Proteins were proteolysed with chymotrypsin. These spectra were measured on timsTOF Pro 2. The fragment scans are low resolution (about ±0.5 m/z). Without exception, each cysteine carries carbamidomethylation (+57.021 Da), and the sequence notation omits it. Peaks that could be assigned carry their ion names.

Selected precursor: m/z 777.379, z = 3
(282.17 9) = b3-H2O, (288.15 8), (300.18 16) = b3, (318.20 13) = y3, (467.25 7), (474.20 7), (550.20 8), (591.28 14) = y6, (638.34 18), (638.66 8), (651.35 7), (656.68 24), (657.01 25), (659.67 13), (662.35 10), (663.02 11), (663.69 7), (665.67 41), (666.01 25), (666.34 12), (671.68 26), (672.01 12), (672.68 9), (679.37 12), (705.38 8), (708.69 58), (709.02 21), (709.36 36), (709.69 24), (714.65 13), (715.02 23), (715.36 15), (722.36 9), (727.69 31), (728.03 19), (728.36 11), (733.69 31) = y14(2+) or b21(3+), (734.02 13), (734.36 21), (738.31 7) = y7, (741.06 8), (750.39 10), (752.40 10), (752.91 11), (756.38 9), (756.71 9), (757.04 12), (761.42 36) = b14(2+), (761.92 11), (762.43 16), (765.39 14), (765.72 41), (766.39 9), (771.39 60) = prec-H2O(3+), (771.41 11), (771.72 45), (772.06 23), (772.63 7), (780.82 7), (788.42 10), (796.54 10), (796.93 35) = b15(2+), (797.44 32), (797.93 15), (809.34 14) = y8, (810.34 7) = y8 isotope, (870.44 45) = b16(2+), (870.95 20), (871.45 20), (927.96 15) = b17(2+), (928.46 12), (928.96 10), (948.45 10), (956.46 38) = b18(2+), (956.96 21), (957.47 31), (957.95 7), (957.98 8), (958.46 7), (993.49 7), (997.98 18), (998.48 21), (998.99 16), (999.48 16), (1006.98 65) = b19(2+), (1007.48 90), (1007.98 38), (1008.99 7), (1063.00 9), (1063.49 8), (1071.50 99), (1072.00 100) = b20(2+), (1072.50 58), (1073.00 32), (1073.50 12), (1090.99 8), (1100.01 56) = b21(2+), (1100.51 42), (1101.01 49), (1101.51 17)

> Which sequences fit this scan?
1. EVAQHLGESTVRTIAM(+15.99)DGTEGL, 0.99

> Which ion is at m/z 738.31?
The identity of the m/z 738.31 peak is y7: the last 7 residues (MDGTEGL), charge 1+.